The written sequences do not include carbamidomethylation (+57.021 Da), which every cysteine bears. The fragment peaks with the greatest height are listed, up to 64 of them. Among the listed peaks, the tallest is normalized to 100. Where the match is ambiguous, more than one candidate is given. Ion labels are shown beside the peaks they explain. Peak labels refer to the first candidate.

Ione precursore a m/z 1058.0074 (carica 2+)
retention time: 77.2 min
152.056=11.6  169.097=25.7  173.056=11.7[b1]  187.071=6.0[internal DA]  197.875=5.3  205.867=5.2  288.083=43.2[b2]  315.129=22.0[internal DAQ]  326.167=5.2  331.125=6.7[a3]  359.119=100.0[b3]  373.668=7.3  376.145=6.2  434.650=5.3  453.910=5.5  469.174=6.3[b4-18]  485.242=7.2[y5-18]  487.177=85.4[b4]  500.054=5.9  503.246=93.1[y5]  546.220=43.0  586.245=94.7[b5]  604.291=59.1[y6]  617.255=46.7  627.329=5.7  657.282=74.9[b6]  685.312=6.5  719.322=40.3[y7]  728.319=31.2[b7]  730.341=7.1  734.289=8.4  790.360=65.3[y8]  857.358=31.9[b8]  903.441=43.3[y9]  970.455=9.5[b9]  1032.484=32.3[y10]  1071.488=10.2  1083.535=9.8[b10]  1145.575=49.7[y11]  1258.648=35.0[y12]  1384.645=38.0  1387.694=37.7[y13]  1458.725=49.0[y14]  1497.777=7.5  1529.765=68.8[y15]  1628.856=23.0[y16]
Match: (carb)-EDAQVAAEILEIADTPSGDK
P(correct): 99%
Chemical formula: C88H143N23O37
Precursor neutral mass: 2114.000 Da

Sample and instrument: Sample source (organism): Homo sapiens. Experimental condition: strain: HCA2-hTert; material: primary fibroblasts; genotype: wild type; treatment: heavy SILAC labeling (13C6 Arg, 13C6 Lys); time: 4 days of labeling; medium: SILAC MEM with 15% dialyzed FBS; setting: confluent quiescent culture; fraction: 2. Protein digestion was performed with trypsin. Fragmentation | HCD.